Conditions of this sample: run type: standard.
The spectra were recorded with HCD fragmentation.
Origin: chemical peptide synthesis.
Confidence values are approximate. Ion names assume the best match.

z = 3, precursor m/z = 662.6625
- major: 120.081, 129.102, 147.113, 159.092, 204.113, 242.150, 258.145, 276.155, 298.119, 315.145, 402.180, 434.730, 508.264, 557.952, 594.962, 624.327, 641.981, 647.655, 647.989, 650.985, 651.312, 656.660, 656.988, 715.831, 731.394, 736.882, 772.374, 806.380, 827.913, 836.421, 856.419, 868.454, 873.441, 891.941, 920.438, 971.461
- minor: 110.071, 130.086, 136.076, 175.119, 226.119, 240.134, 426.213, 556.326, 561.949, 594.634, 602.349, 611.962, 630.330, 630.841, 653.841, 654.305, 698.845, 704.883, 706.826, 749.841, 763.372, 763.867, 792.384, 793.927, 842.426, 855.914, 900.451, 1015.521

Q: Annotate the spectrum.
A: {"147.113": "y1+", "276.155": "y2+", "602.349": "y5+", "731.394": "y6+", "868.454": "y7+", "434.730": "y7++", "1015.521": "y8+", "508.264": "y8++", "651.312": "y11++", "715.831": "y12++", "772.374": "y13++", "836.421": "y14++", "557.952": "y14+++", "900.451": "y15++", "315.145": "b2+", "556.326": "b4+", "971.461": "b8+", "749.841": "b12++", "806.380": "b13++", "855.914": "b14++", "920.438": "b15++", "129.102": "y1-H2O+", "130.086": "y1-NH3+", "258.145": "y2-H2O+", "706.826": "y12-H2O++", "763.372": "y13-H2O++", "763.867": "y13-NH3++", "827.913": "y14-NH3++", "891.941": "y15-NH3++", "298.119": "b2-NH3+", "426.213": "b3-NH3+", "656.660": "parent-H2O+++", "656.988": "parent-NH3+++", "110.071": "imm. H", "120.081": "imm. F", "159.092": "imm. W", "856.419": "b14++ M+1"}

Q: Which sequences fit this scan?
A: WQKLEGNDFHENLVEK (firm)